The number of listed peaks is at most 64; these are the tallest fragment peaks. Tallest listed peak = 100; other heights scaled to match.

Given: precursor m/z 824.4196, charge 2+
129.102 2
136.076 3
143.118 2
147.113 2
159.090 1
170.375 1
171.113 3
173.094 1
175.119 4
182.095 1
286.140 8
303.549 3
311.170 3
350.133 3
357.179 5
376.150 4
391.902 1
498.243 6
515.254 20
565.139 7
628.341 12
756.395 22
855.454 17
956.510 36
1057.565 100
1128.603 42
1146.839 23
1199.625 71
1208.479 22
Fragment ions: 175.119 = y1; 515.254 = y5; 628.341 = y6; 756.395 = y7; 855.454 = y8; 956.510 = y9; 1057.565 = y10; 1128.603 = y11; 1199.625 = y12; 171.113 = b2; 286.140 = b3; 143.118 = a2; 173.094 = internal-AT; 350.133 = internal-DYA; 136.076 = immonium Y
Likeliest peptide: GIDYAATTVQLPGGER [near certain, 99%]
Modified residues: none
Monoisotopic mass: 1646.8264 Da
Precursor error: -1.1 ppm
Matched intensity: 81%
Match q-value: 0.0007
Stretches of unproven order: G1-I2, P12-E15

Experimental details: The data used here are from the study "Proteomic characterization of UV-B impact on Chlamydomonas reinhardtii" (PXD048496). Species: Chlamydomonas reinhardtii. Conditions of this sample: material: cells, membrane-enriched pellet; treatment: UV-B; time: 16 h; medium: High Salt Medium. Enzymatic digestion was performed using trypsin. The instrument in this experiment was Q Exactive HF.